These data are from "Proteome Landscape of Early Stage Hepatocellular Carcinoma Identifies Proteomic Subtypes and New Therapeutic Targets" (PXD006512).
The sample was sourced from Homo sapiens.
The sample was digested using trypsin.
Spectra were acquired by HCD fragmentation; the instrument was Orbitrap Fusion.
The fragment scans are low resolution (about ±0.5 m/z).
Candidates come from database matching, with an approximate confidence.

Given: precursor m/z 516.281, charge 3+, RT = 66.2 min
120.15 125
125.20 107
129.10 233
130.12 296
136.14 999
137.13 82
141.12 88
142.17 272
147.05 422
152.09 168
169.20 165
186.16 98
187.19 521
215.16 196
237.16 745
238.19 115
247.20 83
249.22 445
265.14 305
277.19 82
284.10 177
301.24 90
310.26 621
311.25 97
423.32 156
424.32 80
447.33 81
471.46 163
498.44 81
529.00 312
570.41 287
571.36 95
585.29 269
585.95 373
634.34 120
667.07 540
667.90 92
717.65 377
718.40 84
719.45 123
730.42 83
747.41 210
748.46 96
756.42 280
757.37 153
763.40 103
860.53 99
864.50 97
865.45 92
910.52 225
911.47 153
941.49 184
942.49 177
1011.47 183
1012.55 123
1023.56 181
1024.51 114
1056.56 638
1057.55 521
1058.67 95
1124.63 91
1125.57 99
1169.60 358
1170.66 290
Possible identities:
#1 LTYIDK(cam)WFLYK, probability 0.90
Modifications: carbamidomethylation on K6 | Calculated mass: 1545.8232 Da | Bonds covered: 10 of 10 | Measured neutral mass: 1545.821 Da | Stretches of unproven order: none
Peak assignments: y1 = 147.05, y2 = 310.26, y3 = 423.32, y4 = 570.41, y5 = 756.42, y6 = 941.49, y6++ = 471.46, y7 = 1056.56, y7++ = 529.00, y8 = 1169.60, y8++ = 585.29, y9++ = 667.07, y10++ = 717.65, b2 = 215.16, b8 = 1124.63, y1-H2O = 129.10, y1-NH3 = 130.12, a2 = 187.19, Imm-F = 120.15, Imm-Y = 136.14, y4 isotope = 571.36, y5 isotope = 757.37, y7 isotope = 1057.55, y8 isotope = 1170.66